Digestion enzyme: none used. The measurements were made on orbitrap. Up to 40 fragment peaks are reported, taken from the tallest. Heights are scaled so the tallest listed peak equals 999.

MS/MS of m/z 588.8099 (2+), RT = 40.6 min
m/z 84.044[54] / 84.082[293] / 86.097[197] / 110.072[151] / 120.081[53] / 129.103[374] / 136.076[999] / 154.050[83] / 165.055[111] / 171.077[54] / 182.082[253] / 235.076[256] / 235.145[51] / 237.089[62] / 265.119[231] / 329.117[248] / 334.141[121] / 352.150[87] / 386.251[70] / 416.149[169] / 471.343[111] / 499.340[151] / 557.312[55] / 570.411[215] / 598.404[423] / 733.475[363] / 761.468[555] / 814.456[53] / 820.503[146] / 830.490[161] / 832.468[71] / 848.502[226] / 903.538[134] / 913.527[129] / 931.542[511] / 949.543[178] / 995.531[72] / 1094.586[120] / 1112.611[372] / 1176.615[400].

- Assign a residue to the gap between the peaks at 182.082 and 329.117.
  Delta = 147.035; match: methionine (M) with oxidation (residue mass 147.035).

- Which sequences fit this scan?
  RTKIVYSM(+15.99)Y
Reliability: confident

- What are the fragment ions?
  Imm-K-NH3: 84.082
Imm-L/I: 86.097
Imm-Y: 136.076
y1: 182.082
SM(+15.99) internal: 235.076
y2-CH4SO: 265.119
y2: 329.117
y3-CH4SO: 352.150
b3: 386.251
y3: 416.149
a4: 471.343
b4: 499.340
a5: 570.411
b5: 598.404
a6: 733.475
b6: 761.468
a7: 820.503
b7-H2O: 830.490
b7: 848.502
b8-CH4SO: 931.542
b8: 995.531
parent: 1176.615

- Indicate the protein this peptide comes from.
  Protein C-mannosyl-transferase DPY19L1 (DPY19L1, Q2PZI1), residues 584 to 592.